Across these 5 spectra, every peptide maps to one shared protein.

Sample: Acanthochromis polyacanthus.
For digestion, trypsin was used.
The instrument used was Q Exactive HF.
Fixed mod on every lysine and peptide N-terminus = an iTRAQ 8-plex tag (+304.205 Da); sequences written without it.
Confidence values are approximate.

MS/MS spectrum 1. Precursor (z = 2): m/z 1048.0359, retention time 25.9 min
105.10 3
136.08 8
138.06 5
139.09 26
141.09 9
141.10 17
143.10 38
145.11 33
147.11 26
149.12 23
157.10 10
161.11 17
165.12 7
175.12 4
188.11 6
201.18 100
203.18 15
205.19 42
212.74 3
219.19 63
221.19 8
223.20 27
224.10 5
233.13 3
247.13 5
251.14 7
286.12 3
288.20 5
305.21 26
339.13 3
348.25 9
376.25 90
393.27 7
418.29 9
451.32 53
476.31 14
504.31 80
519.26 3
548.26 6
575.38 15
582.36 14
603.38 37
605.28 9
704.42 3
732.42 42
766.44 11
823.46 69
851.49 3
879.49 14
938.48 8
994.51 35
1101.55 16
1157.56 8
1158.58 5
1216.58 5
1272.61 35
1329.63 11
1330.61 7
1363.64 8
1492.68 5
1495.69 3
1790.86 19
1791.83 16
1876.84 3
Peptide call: AQVEFDYDGPSMK
Conf.: secure, 99%
Alternatives: none in contention
Peak annotations: immonium Y = 136.08; intact tag = 305.21; a(1) = 348.25; b(1) = 376.25; y(1) = 451.32; a(2) = 476.31; b(2) = 504.31; a(3) = 575.38; y(2) = 582.36; b(3) = 603.38; a(4) = 704.42; b(4) = 732.42; y(4) = 766.44; y(5) = 823.46; a(5) = 851.49; b(5) = 879.49; y(6) = 938.48; b(6) = 994.51; y(7) = 1101.55; b(7) = 1157.56; y(8) = 1216.58; b(8) = 1272.61; b(9) = 1329.63; y(9) = 1363.64; y(10) = 1492.68; b(11)-H2O = 1495.69

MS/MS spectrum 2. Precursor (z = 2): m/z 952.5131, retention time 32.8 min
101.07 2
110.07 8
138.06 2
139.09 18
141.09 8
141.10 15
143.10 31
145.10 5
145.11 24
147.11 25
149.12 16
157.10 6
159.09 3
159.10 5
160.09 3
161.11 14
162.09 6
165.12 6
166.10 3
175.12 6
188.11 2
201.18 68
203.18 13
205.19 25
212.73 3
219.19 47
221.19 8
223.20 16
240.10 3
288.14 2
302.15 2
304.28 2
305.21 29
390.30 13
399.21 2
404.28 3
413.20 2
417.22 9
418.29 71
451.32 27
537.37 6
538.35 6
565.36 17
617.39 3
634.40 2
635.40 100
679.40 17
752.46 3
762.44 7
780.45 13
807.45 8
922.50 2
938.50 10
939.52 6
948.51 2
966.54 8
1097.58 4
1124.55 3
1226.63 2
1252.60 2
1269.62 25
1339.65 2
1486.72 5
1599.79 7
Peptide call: IFNTWMGDPSK
Conf.: secure, 99%
Alternatives: none in contention
Peak annotations: immonium W = 159.09; intact tag = 305.21; a(1) = 390.30; b(1) = 418.29; y(1) = 451.32; a(2) = 537.37; y(2) = 538.35; b(2) = 565.36; y(3)-H2O = 617.39; y(3) = 635.40; b(3) = 679.40; a(4) = 752.46; b(4)-H2O = 762.44; b(4) = 780.45; y(5) = 807.45; y(6) = 938.50; b(5)-H2O = 948.51; b(5) = 966.54; b(6) = 1097.58; b(8)-NH3 = 1252.60; b(8) = 1269.62; y(9) = 1339.65; y(10) = 1486.72

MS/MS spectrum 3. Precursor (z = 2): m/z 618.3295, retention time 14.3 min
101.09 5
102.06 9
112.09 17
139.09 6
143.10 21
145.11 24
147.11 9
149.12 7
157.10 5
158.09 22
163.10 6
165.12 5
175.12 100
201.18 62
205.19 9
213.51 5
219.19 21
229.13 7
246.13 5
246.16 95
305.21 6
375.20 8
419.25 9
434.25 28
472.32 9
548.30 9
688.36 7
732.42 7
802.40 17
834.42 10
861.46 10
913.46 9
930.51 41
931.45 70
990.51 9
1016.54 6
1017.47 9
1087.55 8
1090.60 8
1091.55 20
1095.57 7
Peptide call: ENALEEAR
Conf.: secure, 99%
Alternatives: none in contention
Peak annotations: immonium E = 102.06; immonium R-NH3 = 112.09; y(1)-NH3 = 158.09; y(1) = 175.12; y(2)-NH3 = 229.13; y(2) = 246.16; y(3) = 375.20; b(1) = 434.25; b(2) = 548.30; y(6) = 688.36; b(4) = 732.42; y(7) = 802.40; b(5) = 861.46; b(6) = 990.51

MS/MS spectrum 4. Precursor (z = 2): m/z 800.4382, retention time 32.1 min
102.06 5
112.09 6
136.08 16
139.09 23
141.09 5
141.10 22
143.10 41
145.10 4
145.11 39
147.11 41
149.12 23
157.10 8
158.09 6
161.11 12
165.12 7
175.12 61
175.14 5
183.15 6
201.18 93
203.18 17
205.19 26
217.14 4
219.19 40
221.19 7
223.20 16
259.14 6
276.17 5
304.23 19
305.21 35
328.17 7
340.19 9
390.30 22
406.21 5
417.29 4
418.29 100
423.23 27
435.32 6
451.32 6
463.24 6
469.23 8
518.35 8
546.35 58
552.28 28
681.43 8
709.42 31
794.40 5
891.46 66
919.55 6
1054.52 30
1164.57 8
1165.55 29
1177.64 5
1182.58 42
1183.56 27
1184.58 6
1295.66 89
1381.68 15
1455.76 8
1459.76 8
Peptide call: LQYPLEEFTR
Conf.: secure, 99%
Alternatives: none in contention
Peak annotations: immonium E = 102.06; immonium R-NH3 = 112.09; immonium Y = 136.08; y(1)-NH3 = 158.09; y(1) = 175.12; y(2)-NH3 = 259.14; y(2) = 276.17; PLE internal = 340.19; a(1) = 390.30; y(3)-NH3 = 406.21; b(1) = 418.29; y(3) = 423.23; PLEE internal = 469.23; a(2) = 518.35; b(2) = 546.35; y(4) = 552.28; a(3) = 681.43; b(3) = 709.42; y(6) = 794.40; y(7) = 891.46; b(5) = 919.55; y(8) = 1054.52; y(9)-H2O = 1164.57; y(9)-NH3 = 1165.55; b(7) = 1177.64; y(9) = 1182.58

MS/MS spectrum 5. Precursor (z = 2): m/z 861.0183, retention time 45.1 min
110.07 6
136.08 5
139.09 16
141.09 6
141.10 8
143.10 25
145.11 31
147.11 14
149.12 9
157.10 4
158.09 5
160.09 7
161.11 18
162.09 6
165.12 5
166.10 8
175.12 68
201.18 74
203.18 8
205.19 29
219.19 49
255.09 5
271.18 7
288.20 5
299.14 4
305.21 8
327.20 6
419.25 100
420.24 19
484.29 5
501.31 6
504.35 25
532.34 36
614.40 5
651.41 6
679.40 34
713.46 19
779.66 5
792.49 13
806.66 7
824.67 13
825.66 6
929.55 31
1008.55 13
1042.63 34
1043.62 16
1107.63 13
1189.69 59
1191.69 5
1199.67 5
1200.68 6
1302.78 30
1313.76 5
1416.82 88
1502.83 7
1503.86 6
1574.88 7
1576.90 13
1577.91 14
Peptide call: NLFLSEVLNVIR
Conf.: secure, 99%
Alternatives: none in contention
Peak annotations: y(1)-NH3 = 158.09; y(1) = 175.12; y(2)-NH3 = 271.18; y(2) = 288.20; intact tag = 305.21; VLN internal = 327.20; b(1) = 419.25; y(4)-NH3 = 484.29; y(4) = 501.31; a(2) = 504.35; b(2) = 532.34; y(5) = 614.40; a(3) = 651.41; b(3) = 679.40; y(6) = 713.46; b(4) = 792.49; y(8) = 929.55; b(6) = 1008.55; y(9) = 1042.63; b(7) = 1107.63; y(10) = 1189.69; y(11) = 1302.78; b(10)-NH3 = 1416.82

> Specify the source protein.
4-aminobutyrate aminotransferase, mitochondrial (A0A3Q1G5L0).

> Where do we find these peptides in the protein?
AQVEFDYDGPSMK (24-36), LQYPLEEFTR (230-239), ENALEEAR (240-247), IFNTWMGDPSK (354-364), NLFLSEVLNVIR (365-376).

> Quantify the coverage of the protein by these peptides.
54 of 476 residues covered (11%).